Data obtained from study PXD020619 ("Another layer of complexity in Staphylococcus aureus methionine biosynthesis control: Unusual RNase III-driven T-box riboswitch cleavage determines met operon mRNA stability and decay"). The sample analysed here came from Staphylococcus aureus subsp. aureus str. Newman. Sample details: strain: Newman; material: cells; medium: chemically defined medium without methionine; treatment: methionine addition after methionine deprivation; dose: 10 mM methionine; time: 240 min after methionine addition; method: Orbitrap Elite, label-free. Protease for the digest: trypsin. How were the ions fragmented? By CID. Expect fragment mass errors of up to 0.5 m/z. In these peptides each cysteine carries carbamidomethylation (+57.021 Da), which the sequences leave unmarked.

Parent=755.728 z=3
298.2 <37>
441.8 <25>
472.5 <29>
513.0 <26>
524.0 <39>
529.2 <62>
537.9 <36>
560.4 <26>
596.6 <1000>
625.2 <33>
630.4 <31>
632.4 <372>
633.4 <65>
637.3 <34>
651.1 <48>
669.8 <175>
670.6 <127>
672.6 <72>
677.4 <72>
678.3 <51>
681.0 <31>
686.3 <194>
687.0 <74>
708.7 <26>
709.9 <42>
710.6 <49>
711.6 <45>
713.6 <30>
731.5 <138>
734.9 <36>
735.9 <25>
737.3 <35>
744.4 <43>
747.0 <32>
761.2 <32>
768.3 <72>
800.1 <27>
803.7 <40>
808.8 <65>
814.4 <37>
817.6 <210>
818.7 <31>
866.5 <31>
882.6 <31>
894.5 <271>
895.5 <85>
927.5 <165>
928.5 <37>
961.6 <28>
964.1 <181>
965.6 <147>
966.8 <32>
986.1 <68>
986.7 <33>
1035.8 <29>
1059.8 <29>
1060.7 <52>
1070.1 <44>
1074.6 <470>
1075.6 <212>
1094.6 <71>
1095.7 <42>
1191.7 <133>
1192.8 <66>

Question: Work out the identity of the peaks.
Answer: {"632.4": "y5", "731.5": "y6", "894.5": "y7", "965.6": "y8", "1094.6": "y9", "1191.7": "y10", "596.6": "y10++", "669.8": "y11++", "814.4": "b7", "927.5": "b8", "1074.6": "b9", "537.9": "b9++", "686.3": "b12++", "817.6": "b14++", "633.4": "y5 isotope", "895.5": "y7 isotope", "928.5": "b8 isotope", "966.8": "y8 isotope", "1075.6": "b9 isotope", "1095.7": "y9 isotope", "1192.8": "y10 isotope"}

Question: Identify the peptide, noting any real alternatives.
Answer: LGNYHQTIFPEAYVPFLQK
Probability correct: 0.99
Other possibilities: -

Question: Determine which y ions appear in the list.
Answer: y5, y6, y7, y8, y9, y10 and y11.